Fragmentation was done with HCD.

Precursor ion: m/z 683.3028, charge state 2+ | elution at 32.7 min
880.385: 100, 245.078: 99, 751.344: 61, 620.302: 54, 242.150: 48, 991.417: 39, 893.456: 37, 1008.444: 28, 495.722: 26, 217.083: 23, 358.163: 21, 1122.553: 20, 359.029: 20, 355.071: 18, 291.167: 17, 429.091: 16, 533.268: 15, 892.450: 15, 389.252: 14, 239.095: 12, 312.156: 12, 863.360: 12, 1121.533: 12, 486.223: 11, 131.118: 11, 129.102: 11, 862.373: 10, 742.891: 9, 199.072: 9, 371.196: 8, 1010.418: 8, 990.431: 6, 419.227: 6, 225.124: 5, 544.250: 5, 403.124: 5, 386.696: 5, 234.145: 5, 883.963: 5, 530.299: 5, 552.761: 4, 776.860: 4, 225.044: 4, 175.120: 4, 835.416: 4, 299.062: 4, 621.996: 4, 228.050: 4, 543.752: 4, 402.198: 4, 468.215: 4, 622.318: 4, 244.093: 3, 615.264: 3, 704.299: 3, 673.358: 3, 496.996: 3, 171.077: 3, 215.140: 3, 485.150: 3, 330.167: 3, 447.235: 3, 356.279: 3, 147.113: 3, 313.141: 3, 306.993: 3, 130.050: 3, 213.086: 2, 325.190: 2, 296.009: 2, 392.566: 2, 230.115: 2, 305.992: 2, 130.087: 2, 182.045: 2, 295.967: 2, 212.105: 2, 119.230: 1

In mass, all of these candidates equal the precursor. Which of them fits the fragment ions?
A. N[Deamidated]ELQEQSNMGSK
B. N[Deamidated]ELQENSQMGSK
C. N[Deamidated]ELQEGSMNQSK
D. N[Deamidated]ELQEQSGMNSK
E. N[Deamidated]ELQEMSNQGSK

Choice E, N[Deamidated]ELQEMSNQGSK. b and y ions matched to peaks: 11 for A, 11 for B, 10 for C, 10 for D and 14 for E.

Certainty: high, 99%
Peaks accounted for: 129.102 (y1-H2O), 130.087 (y1-NH3), 147.113 (y1), 217.083 (a2), 228.050 (b2-NH3), 234.145 (y2), 242.150 (int. LQ), 245.078 (b2), 291.167 (y3), 330.167 (a3), 358.163 (b3), 371.196 (int. ELQ), 402.198 (y4-NH3), 419.227 (y4), 468.215 (b4-H2O), 486.223 (b4), 495.722 (y9-H2O²⁺), 533.268 (y5), 615.264 (b5), 620.302 (y6), 751.344 (y7), 862.373 (y8-H2O), 863.360 (y8-NH3), 880.385 (y8), 990.431 (y9-H2O), 991.417 (y9-NH3), 1008.444 (y9), 1121.533 (y10)